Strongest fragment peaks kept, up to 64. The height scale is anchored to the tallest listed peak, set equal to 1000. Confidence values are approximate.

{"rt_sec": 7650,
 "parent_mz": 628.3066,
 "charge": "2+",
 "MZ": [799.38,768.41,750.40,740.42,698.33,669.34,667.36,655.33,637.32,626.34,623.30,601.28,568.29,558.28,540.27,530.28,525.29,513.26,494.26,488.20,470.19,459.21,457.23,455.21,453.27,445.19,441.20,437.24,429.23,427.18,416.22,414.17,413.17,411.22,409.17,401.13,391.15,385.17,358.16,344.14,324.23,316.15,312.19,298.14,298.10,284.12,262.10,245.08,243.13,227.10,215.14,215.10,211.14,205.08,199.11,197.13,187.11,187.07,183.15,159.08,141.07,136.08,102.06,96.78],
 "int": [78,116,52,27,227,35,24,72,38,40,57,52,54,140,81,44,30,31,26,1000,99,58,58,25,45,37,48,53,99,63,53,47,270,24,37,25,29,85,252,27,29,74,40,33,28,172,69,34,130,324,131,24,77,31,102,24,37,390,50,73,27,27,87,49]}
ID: LEDVTPLPEGEG
Estimated confidence: very high
Formula: C54H86N12O22; Mass error: +0.5 ppm; Cleavages seen: 9 of 11; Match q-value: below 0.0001; Precursor neutral mass: 1254.599 Da
Assigned peaks: imm. E at 102.06, internal PL-CO at 183.15, y(2)-H2O at 187.07, internal DV-CO at 187.11, internal TP at 199.11, y(2) at 205.08, internal PL at 211.14, internal DV at 215.10, a(2) at 215.14, internal PE at 227.10, b(2) at 243.13, internal ED at 245.08, y(3) at 262.10, internal PEG at 284.12, internal DVT-H2O at 298.14, internal TPL at 312.19, internal DVT at 316.15, internal EDV at 344.14, b(3) at 358.16, y(4) at 391.15, internal PEGE at 413.17, a(4) at 429.23, internal PLPE at 437.24, internal EDVT at 445.19, b(4) at 457.23, y(5)-H2O at 470.19, y(5) at 488.20, internal PLPEG at 494.26, a(5) at 530.28, b(5)-H2O at 540.27, b(5) at 558.28, y(6) at 601.28, internal PLPEGE at 623.30, b(6)-H2O at 637.32, b(6) at 655.33, y(7) at 698.33, a(7) at 740.42, b(7)-H2O at 750.40, b(7) at 768.41, y(8) at 799.38

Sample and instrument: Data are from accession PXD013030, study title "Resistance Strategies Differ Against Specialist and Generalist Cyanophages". Recorded for this sample: organism: Synechococcus; treatment: cyanophage infection. Proteins were subjected to digestion with trypsin. The spectra come from Q Exactive, and fragmentation was by HCD.